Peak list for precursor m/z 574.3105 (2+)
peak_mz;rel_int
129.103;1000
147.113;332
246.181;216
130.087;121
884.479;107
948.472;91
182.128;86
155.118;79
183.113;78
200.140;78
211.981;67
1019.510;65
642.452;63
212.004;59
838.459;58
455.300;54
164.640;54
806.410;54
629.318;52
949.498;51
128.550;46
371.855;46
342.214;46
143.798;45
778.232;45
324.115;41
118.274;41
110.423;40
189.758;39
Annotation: 147.113 [y1 +K], 246.181 [y2 +V], 806.410 [y7], 948.472 [y9 +AA], 1019.510 [y10 +A], 200.140 [b2 +KA], 342.214 [b4 +AA], 455.300 [b5 +L], 129.103 [y1-H2O], 130.087 [y1-NH3], 884.479 [y9-CH4SO], 182.128 [b2-H2O], 183.113 [b2-NH3]
Candidates:
1. KAAALANM(ox)DVK [confident]
PTMs: oxidation on M8; Chemical formula: C48H86N14O16S; Theoretical neutral mass: 1146.6067 Da; Error: -0.2 ppm; Intensity explained: 74%; Source protein: Aspartate ammonia-lyase (ansB, P26899); Residues: 57-67; Order taken from the database: A6-D9

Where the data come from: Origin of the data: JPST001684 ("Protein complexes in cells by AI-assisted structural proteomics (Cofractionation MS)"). The sample was taken from Bacillus subtilis subsp. subtilis str. 168. Cleaved with trypsin. Mass spectrometer: Q Exactive.